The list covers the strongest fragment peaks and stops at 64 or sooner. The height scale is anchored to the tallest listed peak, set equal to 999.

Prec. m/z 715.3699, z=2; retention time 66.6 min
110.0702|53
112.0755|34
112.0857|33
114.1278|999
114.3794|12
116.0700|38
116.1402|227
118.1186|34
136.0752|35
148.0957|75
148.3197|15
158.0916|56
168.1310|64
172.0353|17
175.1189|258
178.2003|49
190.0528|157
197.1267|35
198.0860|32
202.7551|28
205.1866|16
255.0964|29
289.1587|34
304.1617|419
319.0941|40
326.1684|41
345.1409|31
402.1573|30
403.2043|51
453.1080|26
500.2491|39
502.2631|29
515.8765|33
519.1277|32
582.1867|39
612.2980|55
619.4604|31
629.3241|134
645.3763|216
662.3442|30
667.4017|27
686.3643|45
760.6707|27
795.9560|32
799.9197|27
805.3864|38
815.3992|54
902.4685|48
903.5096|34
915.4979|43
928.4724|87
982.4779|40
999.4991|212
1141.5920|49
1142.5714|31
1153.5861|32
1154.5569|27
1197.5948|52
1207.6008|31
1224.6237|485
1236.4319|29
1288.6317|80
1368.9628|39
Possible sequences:
1. [+28.0313]-IM[+15.9949]NVIGEPIDER (prob. 90%)
Elemental formula: C61H104N16O21S; Error: -2.1 ppm; Taxon: Mus musculus; Measured neutral mass: 1428.725 Da; Order not fixed by the main ion series: G6-E7, P8-D10
Peak labels:
imm. R-NH3 112.0857
a1 114.1278
y1-NH3 158.0916
y1 175.1189
b2 289.1587
y2 304.1617
y3-NH3 402.1573
b3 403.2043
b4 502.2631
y5-NH3 612.2980
y5 629.3241
y7 815.3992
y8 928.4724
y10 1141.5920
y11-CH4SO 1224.6237
y11 1288.6317

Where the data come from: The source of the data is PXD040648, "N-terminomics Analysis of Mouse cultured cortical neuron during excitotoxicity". Sample from Mus musculus. Conditions of this sample: strain: C57BL/6; material: primary cortical neurons (embryonic, 7 days in vitro); medium: neurobasal medium with B27; extract: N-terminal peptide enrichment (TAILS); fraction: fraction 1. The protease here was trypsin. Spectra were recorded on LTQ Orbitrap using HCD fragmentation.